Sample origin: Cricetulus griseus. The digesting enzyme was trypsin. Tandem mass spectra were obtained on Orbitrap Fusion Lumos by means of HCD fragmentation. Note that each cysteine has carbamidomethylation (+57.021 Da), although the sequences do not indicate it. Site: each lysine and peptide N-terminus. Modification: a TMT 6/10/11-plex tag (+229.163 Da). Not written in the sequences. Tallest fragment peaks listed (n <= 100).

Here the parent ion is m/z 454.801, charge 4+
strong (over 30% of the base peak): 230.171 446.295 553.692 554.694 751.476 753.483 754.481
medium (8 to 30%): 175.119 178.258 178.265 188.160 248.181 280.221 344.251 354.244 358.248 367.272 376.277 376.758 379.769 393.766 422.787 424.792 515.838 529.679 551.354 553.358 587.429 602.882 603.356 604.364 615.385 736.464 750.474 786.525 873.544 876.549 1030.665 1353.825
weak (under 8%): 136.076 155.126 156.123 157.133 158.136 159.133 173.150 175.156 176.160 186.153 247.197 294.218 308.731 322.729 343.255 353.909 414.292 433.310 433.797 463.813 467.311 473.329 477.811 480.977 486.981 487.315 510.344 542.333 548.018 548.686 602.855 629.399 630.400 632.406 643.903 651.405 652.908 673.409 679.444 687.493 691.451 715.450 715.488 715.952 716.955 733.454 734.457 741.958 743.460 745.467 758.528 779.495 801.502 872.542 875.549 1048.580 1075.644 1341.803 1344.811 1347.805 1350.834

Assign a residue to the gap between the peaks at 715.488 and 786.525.
The interval measures 71.037 and matches alanine (A), residue mass 71.037.

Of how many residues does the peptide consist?
Length: 9 residues.

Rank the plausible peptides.
KGAAPAEKK, confident, 99%

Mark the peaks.
  230.171 cleaved tag
  515.838 y_5++
  376.277 y_1
  358.248 b_3++
  393.766 b_4++
  615.385 y_8++
  786.525 b_4
  1030.665 y_5
  587.429 b_1
  422.787 y_3-H2O++
  551.354 y_6++
  367.272 y_2++
  715.488 b_3
  294.218 b_1++
  322.729 b_2++
  467.311 y_4++
  687.493 a_3
  477.811 b_6++
  542.333 b_7++
  758.528 a_4
  480.977 b_8+++

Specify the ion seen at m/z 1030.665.
At m/z 1030.665 the ion is y_5, which denotes the last 5 residues (PAEKK), charge 1+.

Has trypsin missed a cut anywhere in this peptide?
Yes; the enzyme missed 2, after K1 and K8.

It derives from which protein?
Prolactin regulatory element-binding protein (Preb, G3GXS8), residues 119 to 127.